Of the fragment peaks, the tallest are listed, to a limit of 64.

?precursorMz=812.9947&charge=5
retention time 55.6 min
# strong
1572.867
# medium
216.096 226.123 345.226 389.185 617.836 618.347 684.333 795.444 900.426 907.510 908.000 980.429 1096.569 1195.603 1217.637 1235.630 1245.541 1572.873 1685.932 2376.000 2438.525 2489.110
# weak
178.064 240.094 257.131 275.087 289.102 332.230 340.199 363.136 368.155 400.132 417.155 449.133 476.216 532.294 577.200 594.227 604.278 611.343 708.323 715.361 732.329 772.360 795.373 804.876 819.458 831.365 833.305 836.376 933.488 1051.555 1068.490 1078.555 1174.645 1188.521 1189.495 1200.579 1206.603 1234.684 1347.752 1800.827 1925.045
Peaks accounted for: y13 at 1572.867; y14 at 1685.932; y10-NH3 at 1217.637; b2 at 216.096; b19 at 2376.000; y15^2 at 907.510; b20 at 2489.110; y3 at 345.226; b15^2 at 900.426; y10^2 at 617.836; y19^2 at 1195.603; int. QM(ox)L at 389.185; b16^2 at 980.429; y17^2 at 1051.555; y11 at 1347.752; b14^2 at 836.376; b5 at 604.278; b3 at 363.136; b13^2 at 772.360; int. QC(cam)C(cam) at 449.133; int. QQC(cam) at 417.155; b4 at 476.216; b19^2 at 1188.521; y10 at 1234.684; b6 at 732.329; b12^2 at 708.323; y16-NH3 at 1925.045
Call: SQM(ox)LQQSSC(cam)HVLQQQC(cam)C(cam)QQLPQIPEQIRHEAVR
Reliability: 50%
Alternative assignments: SQM(ox)LQQSSC(cam)HVLQQQC(cam)C(cam)QQLPQIPEQLRHEAVR [50%]
Measured neutral mass: 4059.937 Da

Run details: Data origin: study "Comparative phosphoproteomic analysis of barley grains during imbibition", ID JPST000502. Embryos from imbibed half-grains were extracted in 8 M urea, digested with Lys-C and trypsin, and SDB-XC desalted. Phosphopeptides were enriched by HAMMOC titania tips and analysed by LC-MS/MS on a TripleTOF 5600. Experimental condition: organism: Hordeum vulgare; strain: Golden Promise; material: embryo; extract: phosphopeptide enrichment (HAMMOC, titania). Proteolysis was carried out with trypsin. Tandem mass spectra were obtained on TripleTOF 5600.